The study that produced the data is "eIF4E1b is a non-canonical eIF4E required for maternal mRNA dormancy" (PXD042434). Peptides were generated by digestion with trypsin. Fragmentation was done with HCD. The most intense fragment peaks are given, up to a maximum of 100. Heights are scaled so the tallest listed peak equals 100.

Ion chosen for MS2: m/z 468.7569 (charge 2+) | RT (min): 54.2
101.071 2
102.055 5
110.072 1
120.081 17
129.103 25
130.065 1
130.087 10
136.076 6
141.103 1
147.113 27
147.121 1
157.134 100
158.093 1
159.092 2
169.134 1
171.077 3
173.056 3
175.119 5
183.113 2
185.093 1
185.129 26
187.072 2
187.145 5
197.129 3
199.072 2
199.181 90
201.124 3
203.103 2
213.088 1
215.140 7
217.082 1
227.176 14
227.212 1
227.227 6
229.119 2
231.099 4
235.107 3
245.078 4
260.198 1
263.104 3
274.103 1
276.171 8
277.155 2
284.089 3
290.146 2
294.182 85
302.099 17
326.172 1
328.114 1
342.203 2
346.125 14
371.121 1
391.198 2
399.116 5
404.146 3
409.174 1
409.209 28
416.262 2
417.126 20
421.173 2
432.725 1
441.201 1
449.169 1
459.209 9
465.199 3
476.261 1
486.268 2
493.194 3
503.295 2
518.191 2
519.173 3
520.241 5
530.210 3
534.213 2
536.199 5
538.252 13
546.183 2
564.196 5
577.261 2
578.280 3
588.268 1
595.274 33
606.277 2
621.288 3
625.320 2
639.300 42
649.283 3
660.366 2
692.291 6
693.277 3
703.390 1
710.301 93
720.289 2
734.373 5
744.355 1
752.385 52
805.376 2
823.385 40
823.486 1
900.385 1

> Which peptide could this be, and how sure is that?
AIITEDFK
Match confidence: almost certain, 99%

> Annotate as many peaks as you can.
imm(E) 102.055
imm(F) 120.081
y1-H2O 129.103
y1-NH3 130.087
y1 147.113
a2 157.134
b2 185.129
int IT-CO 187.145
int IT-H2O 197.129
int II-CO 199.181
int TE-CO 203.103
int TE-H2O 213.088
int IT 215.140
int ED-CO 217.082
int II 227.176
int TE 231.099
int DF-CO 235.107
int ED 245.078
int DF 263.104
y2-H2O 276.171
y2-NH3 277.155
y2 294.182
int TED-H2O 328.114
int TED 346.125
y3-H2O 391.198
y3 409.209
int ITED 459.209
int TEDF 493.194
y4-H2O 520.241
y4 538.252
y5-H2O 621.288
b6-H2O 625.320
y5 639.300
y6-H2O 734.373
y6 752.385

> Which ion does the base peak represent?
Identity of m/z 157.134: a2 - the first 2 residues (AI), charge 1+, minus CO.